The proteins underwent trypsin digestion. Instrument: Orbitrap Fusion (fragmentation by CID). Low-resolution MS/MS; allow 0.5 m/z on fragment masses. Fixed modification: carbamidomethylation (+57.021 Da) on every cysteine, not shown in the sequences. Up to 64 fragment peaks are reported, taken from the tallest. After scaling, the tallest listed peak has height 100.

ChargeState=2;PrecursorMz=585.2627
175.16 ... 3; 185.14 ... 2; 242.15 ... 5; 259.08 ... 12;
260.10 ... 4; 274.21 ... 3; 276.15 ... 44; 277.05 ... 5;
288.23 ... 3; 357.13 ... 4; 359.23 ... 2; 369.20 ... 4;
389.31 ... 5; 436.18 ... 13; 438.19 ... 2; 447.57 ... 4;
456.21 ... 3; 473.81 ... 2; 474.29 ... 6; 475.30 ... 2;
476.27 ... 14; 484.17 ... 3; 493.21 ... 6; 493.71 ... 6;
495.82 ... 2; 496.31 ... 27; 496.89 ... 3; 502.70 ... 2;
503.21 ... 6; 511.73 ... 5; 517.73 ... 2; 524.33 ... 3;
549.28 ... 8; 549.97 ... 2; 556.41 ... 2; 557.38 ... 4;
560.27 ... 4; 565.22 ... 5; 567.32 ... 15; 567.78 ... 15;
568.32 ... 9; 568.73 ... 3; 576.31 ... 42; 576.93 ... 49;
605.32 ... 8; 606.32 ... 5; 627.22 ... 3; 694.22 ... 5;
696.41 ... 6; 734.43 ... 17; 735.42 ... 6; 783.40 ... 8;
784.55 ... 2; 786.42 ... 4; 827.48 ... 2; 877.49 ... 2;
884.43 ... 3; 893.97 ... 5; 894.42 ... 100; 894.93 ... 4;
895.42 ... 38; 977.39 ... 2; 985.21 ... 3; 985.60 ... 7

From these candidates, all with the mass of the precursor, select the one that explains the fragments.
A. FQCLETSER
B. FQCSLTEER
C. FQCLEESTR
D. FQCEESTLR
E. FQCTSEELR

Pick D, FQCEESTLR.

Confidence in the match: 0.99
Matched peaks: 175.16 is y1 | 259.08 is b2-NH3 | 276.15 is b2 | 288.23 is y2 | 389.31 is y3 | 436.18 is b3 | 476.27 is y4 | 511.73 is y8^2+ | 565.22 is b4 | 576.31 is precursor-H2O^2+ | 605.32 is y5 | 694.22 is b5 | 734.43 is y6 | 735.42 is y6 iso1 | 877.49 is y7-NH3 | 894.42 is y7 | 977.39 is b8-H2O